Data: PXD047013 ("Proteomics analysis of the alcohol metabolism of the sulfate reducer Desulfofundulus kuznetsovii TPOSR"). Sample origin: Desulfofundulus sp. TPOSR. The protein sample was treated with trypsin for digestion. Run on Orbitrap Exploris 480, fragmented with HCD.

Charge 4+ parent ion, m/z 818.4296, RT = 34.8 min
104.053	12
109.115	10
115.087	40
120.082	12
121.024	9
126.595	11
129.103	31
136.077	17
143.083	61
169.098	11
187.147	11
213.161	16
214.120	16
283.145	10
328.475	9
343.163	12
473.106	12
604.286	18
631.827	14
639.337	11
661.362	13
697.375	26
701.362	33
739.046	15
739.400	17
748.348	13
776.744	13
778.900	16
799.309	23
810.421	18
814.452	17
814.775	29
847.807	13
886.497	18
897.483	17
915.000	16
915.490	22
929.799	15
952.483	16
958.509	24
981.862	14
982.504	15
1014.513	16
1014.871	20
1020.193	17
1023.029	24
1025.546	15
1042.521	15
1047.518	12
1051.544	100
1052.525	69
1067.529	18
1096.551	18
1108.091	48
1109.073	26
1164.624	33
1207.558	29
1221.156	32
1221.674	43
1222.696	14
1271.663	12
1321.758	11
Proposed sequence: AAANSDSNVLLLGESGTGKELFAQSIHNASIR, very likely, 90%
Monoisotopic mass: 3269.6640 Da
Precursor mass error: +7.7 ppm
Intensity explained: 47%
Bond coverage: 14 of 31
Neutral mass: 3269.689 Da
Peak assignments:
697.375,y6
897.483,y8
1025.546,y9
915.000,y17(2+)
958.509,y18(2+)
639.337,y18(3+)
1023.029,y19(2+)
1051.544,y20(2+)
701.362,y20(3+)
1108.091,y21(2+)
739.046,y21(3+)
1164.624,y22(2+)
776.744,y22(3+)
1221.156,y23(2+)
814.452,y23(3+)
981.862,y28(3+)
143.083,b2
214.120,b3
1014.513,b21(2+)
1042.521,y20-H2O(2+)
115.087,a2
213.161,internal VL
120.082,imm(F)